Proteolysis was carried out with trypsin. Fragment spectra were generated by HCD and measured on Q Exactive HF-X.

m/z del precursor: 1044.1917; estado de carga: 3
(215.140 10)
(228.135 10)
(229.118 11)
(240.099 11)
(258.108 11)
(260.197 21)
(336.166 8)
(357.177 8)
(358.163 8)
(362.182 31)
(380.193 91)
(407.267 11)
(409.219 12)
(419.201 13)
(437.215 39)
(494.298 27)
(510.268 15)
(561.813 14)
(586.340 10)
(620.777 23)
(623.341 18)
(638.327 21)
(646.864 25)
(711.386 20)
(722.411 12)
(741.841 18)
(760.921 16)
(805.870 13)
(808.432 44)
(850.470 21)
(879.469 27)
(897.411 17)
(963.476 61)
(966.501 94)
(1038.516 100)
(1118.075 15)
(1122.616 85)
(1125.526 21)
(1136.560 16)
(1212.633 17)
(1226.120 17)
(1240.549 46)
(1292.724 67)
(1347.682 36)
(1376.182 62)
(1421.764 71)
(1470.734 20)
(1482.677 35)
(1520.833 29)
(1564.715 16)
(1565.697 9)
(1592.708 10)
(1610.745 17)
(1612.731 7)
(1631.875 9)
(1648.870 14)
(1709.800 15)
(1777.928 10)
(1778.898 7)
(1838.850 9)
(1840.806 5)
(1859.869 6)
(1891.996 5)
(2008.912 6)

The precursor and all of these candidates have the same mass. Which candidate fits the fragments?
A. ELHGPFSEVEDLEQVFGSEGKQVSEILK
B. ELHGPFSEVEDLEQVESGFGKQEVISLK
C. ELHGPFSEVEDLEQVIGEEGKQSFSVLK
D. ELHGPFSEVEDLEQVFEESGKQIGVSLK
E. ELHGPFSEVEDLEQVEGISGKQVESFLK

E fits best. b and y ions with a match: 20 for A, 23 for B, 23 for C, 20 for D and 29 for E.

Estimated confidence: confident
Ions assigned:
215.140: a2
228.135: int. QV
229.118: int. EV
240.099: int. EQ-H2O
258.108: int. EQ
260.197: y2
357.177: int. EQV
358.163: int. EVE
362.182: b3-H2O
380.193: b3
407.267: y3
409.219: a4
419.201: b4-H2O
437.215: b4
494.298: y4
561.813: y10^2
620.777: b11^2
623.341: y5
646.864: y12^2
711.386: y13^2
722.411: y6
741.841: b13^2
760.921: y14^2
805.870: b14^2
850.470: y7
897.411: b8
963.476: y26^3
1038.516: prec-NH3^3
1122.616: y10
1125.526: b10
1240.549: b11
1292.724: y12
1347.682: y24^2
1376.182: y25^2
1421.764: y13
1482.677: b13
1520.833: y14
1592.708: b14-H2O
1610.745: b14
1631.875: y15-NH3
1709.800: b15
1777.928: y16
1838.850: b16